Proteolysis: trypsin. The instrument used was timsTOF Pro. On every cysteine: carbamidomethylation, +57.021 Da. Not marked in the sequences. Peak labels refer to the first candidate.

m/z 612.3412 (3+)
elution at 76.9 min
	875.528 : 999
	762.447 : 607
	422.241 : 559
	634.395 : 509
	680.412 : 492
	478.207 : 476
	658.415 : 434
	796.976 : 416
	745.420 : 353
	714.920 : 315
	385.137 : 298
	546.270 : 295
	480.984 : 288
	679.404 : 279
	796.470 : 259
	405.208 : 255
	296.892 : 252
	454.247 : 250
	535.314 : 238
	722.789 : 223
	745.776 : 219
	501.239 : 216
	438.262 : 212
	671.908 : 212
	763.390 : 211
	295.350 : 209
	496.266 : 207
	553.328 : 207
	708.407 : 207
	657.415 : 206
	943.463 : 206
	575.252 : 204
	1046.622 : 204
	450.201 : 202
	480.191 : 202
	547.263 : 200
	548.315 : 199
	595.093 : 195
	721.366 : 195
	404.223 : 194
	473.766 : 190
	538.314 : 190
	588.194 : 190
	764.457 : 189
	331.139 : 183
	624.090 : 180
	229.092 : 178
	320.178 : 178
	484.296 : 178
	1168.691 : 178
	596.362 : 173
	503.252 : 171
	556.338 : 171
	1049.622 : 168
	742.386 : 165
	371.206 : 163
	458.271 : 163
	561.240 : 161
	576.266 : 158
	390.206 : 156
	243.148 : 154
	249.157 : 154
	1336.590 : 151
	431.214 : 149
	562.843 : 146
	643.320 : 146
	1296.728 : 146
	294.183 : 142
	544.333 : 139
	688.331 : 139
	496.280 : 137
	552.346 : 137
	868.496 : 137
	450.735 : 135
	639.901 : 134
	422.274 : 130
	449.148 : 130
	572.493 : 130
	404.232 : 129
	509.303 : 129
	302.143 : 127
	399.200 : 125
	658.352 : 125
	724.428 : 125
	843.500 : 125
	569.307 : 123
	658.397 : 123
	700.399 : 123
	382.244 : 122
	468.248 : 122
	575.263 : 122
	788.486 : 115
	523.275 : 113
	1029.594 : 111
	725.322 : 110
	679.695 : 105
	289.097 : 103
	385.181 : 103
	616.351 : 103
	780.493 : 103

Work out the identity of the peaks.
294.183	y2
404.223	y3-18
405.208	y3-17
422.241	y3
438.262	y7^2
478.207	b5
535.314	y4
547.263	a6
575.263	b6
634.395	y5
679.404	y11^2
688.331	b7
714.920	y12^2
724.428	internal-PLTK[Carbamyl]LQ
745.420	y6-17
762.447	y6
843.500	y15-18^2
875.528	y7
943.463	b9-17
1029.594	y8-17
1046.622	y8

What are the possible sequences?
MAFGAPLTK[Carbamyl]LQVIQFK [probable, 90%]

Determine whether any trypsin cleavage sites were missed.
There are none.

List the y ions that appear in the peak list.
y2, y3, y4, y5, y6, y7, y8, y11 and y12.